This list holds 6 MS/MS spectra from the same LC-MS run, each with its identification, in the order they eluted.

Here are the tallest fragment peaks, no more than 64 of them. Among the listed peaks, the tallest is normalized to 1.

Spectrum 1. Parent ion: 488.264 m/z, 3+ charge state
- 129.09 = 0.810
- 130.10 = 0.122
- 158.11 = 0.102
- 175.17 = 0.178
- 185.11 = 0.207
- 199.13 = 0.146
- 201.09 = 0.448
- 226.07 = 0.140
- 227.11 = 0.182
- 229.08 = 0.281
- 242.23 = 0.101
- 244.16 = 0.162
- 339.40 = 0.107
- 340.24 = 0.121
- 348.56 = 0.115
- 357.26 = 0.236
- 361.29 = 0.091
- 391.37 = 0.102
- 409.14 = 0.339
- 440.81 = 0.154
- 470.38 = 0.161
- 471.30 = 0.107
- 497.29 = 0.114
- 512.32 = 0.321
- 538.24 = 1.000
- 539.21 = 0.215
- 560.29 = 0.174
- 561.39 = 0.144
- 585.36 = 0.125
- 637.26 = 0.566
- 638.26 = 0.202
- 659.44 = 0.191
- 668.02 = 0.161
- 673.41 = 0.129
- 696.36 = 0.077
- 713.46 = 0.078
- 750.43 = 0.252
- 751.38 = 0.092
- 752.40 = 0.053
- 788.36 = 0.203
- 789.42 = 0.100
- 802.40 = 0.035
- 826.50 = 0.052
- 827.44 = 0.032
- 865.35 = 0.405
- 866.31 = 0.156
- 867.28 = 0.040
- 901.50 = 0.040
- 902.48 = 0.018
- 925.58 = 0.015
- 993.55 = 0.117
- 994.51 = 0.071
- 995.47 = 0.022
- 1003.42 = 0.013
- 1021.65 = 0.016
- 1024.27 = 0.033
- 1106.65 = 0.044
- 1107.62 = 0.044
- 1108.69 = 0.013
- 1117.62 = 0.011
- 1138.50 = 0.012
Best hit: KDILKDLVEMCR, very likely, 90%
Measured neutral mass: 1461.770 Da
Peak labels: 158.11 = y1-NH3, 175.17 = y1, 226.07 = b2-H2O, 227.11 = b2-NH3, 244.16 = b2, 340.24 = b3-NH3, 357.26 = b3 or b6^2, 409.14 = y3, 470.38 = b4, 497.29 = y8^2, 538.24 = y4, 539.21 = y4 13C, 637.26 = y5, 638.26 = y5 13C, 668.02 = y11^2, 696.36 = b6-NH3, 713.46 = b6, 750.43 = y6, 751.38 = y6 13C, 826.50 = b7, 827.44 = b7 13C, 865.35 = y7, 866.31 = y7 13C, 925.58 = b8, 993.55 = y8, 994.51 = y8 13C, 1106.65 = y9

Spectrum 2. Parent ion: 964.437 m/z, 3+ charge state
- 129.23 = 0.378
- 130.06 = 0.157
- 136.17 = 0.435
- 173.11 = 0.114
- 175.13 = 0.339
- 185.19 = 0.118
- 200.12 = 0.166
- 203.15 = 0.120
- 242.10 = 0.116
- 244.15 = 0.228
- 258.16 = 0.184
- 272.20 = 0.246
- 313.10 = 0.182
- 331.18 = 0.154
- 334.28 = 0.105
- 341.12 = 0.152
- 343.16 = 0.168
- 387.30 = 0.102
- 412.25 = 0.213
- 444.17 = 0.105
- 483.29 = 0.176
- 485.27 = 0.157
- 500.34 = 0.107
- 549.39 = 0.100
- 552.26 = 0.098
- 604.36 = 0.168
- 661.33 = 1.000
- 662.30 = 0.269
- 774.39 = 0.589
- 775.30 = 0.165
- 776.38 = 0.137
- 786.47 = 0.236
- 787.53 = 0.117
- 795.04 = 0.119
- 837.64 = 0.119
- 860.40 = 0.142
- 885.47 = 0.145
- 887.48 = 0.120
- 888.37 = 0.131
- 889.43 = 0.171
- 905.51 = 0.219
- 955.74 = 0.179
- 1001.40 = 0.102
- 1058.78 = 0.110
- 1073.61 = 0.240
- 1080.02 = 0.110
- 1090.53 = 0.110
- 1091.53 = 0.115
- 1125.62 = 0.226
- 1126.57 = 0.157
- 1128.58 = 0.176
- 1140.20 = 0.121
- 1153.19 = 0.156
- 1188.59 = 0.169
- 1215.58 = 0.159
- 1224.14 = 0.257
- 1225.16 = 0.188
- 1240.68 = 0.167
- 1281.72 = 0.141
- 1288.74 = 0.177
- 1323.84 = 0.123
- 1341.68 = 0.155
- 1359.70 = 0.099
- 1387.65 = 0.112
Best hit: TTQLTQYLHEDGYTDYGMIGCTQPR, very likely, 90%
Measured neutral mass: 2890.289 Da
Peak labels: 136.17 = Y immonium, 175.13 = y1, 185.19 = b2-H2O, 203.15 = b2, 272.20 = y2, 313.10 = b3-H2O, 331.18 = b3, 483.29 = y4-H2O, 604.36 = y5, 661.33 = y6, 662.30 = y6 13C, 774.39 = y7, 775.30 = y7 13C, 887.48 = y8-H2O, 905.51 = y8, 1125.62 = y10, 1126.57 = y10 13C, 1215.58 = b10, 1240.68 = y11, 1341.68 = y12, 1387.65 = b12

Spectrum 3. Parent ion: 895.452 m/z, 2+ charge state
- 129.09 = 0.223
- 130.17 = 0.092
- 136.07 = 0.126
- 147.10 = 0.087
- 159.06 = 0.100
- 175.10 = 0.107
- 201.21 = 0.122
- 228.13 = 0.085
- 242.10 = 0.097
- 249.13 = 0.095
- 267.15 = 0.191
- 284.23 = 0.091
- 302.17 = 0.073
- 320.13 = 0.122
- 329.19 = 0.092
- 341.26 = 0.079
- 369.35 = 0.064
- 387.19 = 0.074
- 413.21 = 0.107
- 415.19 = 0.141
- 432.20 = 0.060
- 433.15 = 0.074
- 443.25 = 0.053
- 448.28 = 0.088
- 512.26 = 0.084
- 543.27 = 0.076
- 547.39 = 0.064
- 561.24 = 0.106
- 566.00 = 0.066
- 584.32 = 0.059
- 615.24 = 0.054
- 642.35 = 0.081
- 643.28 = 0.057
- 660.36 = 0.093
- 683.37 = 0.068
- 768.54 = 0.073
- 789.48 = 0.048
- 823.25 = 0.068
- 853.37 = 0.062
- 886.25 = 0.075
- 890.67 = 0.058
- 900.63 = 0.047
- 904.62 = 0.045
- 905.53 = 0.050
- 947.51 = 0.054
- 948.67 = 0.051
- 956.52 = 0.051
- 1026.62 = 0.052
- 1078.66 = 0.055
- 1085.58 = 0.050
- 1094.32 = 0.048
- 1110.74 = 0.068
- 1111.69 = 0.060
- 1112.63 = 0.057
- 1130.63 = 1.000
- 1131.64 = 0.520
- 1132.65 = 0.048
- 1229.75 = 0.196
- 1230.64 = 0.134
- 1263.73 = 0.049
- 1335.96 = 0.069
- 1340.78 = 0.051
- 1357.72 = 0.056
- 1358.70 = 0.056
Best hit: ECSLQVPEDELVSTLK, very likely, 90%
Measured neutral mass: 1788.889 Da
Peak labels: 129.09 = y1-H2O, 147.10 = y1, 302.17 = b3-H2O, 320.13 = b3, 415.19 = b4-H2O, 433.15 = b4, 448.28 = y4, 543.27 = b5-H2O, 547.39 = y5, 561.24 = b5, 566.00 = y10^2, 642.35 = b6-H2O, 660.36 = b6 or y6, 789.48 = y7, 904.62 = y8, 1130.63 = y10, 1131.64 = y10 13C, 1229.75 = y11, 1230.64 = y11 13C, 1340.78 = y12-NH3, 1357.72 = y12, 1358.70 = y12 13C

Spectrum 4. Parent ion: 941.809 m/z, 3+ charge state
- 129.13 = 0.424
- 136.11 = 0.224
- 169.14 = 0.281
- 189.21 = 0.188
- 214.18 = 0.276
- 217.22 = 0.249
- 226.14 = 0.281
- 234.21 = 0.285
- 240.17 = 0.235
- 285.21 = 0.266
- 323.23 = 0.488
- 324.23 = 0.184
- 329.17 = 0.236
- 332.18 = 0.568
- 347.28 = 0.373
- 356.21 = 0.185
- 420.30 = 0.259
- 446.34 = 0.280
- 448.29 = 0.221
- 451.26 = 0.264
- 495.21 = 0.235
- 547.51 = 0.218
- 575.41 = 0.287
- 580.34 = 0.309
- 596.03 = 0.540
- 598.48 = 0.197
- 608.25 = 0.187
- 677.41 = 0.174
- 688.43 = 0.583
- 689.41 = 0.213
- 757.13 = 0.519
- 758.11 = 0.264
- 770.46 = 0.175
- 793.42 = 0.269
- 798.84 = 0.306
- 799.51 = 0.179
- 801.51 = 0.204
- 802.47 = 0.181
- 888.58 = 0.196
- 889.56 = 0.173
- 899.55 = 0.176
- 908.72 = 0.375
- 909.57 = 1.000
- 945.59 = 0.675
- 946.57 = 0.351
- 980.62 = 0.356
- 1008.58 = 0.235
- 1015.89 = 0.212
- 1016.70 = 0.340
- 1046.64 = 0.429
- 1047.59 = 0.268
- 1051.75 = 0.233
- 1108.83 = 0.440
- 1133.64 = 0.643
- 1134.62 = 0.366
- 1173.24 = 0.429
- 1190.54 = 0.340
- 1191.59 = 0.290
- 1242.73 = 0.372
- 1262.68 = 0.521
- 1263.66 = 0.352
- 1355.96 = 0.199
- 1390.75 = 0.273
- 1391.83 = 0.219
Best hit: ICDFENASKPQSIQESTGSIIEVLSK, very likely, 90%
Measured neutral mass: 2822.405 Da
Peak labels: 129.13 = y1-H2O, 189.21 = a2, 217.22 = b2, 234.21 = y2, 240.17 = b4^2, 329.17 = y3-H2O, 332.18 = b3, 347.28 = y3, 446.34 = y4, 451.26 = a4, 575.41 = y5, 608.25 = b5, 688.43 = y6, 689.41 = y6 13C, 793.42 = b7, 801.51 = y7, 888.58 = y8, 899.55 = y17-H2O^2, 908.72 = y17^2, 945.59 = y9, 946.57 = y9 13C, 1008.58 = b9, 1015.89 = y19^2, 1046.64 = y10, 1047.59 = y10 13C, 1051.75 = y20^2, 1108.83 = y21^2, 1133.64 = y11, 1134.62 = y11 13C, 1173.24 = y22^2, 1262.68 = y12, 1263.66 = y12 13C, 1355.96 = y25^2, 1390.75 = y13, 1391.83 = y13 13C

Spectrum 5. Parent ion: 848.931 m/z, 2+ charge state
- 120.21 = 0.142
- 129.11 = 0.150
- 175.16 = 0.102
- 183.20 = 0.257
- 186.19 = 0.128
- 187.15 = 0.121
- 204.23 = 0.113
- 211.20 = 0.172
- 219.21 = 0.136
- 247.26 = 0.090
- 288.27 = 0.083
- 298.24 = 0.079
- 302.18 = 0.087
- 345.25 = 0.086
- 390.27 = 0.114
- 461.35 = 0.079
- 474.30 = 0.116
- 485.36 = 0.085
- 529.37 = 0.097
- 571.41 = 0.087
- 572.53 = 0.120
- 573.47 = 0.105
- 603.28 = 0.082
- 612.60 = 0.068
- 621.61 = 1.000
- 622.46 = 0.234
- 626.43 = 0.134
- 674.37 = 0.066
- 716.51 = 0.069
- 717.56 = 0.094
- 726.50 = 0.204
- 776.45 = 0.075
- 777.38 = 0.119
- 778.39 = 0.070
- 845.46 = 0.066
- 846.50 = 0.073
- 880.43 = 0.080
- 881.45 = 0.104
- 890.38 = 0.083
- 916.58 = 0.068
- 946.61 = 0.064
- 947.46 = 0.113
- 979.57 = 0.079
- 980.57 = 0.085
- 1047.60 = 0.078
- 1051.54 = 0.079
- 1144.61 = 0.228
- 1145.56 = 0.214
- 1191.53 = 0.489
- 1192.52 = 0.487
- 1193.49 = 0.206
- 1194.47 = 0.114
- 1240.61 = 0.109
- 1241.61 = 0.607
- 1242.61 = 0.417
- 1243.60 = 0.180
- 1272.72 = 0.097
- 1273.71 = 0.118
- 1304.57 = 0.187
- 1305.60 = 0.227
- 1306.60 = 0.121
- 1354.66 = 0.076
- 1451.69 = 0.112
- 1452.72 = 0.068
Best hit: VFPLSCAVQQYAWGK, very likely, 90%
Measured neutral mass: 1695.847 Da
Peak labels: 120.21 = F immonium, 129.11 = y1-H2O, 186.19 = y2-H2O, 204.23 = y2, 219.21 = a2, 247.26 = b2, 390.27 = y3, 461.35 = y4, 880.43 = y7, 979.57 = y8, 1240.61 = y11

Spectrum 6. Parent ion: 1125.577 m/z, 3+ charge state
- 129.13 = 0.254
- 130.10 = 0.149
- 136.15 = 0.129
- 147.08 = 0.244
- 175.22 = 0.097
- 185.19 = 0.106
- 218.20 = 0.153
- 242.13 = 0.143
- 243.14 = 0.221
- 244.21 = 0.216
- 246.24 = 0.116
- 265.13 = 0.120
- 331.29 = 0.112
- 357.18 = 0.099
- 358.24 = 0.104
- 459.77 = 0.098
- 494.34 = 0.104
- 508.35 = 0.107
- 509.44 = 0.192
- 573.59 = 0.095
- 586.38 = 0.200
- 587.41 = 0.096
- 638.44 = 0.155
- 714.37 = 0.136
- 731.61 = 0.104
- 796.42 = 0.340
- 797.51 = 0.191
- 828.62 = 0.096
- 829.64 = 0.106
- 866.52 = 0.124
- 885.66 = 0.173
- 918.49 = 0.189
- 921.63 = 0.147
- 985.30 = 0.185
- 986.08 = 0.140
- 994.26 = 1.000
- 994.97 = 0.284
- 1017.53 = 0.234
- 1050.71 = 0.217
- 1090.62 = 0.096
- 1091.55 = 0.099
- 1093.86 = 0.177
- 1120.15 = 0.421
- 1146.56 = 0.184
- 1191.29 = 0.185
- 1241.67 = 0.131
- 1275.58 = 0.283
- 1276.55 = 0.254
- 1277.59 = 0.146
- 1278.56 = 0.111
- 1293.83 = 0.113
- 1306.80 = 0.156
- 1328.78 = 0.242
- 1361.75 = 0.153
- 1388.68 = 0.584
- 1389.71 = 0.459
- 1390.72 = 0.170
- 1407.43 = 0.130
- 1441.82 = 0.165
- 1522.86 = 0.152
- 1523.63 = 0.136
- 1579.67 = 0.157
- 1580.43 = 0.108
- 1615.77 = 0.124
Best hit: RWMEVCLVEELPPTTELEEGLRNGVYLAK, very likely, 90%
Measured neutral mass: 3373.709 Da
Peak labels: 129.13 = a1 or y1-H2O, 136.15 = Y immonium, 147.08 = y1, 218.20 = y2, 331.29 = y3, 459.77 = b7^2, 494.34 = y4, 509.44 = b8^2, 638.44 = b10^2, 731.61 = y13^2, 796.42 = y14^2, 918.49 = b7, 994.26 = y18^2, 1017.53 = b8, 1050.71 = y19^2, 1090.62 = y10, 1146.56 = b9, 1275.58 = b10, 1276.55 = b10 13C, 1388.68 = b11, 1389.71 = b11 13C, 1522.86 = b26^2, 1579.67 = b27^2

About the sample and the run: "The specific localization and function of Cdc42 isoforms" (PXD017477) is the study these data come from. In terms of species, the sample is from Homo sapiens. Recorded for this sample: strain: HEK; material: cell lysate; extract: GFP-Trap immunoprecipitation, on-bead trypsin/LysC digest; time: 2 days after transfection. enzyme=trypsin. For these measurements the instrument was Orbitrap Fusion and fragmentation was done by HCD. Fragment masses are of low resolution, good to about 0.5 m/z.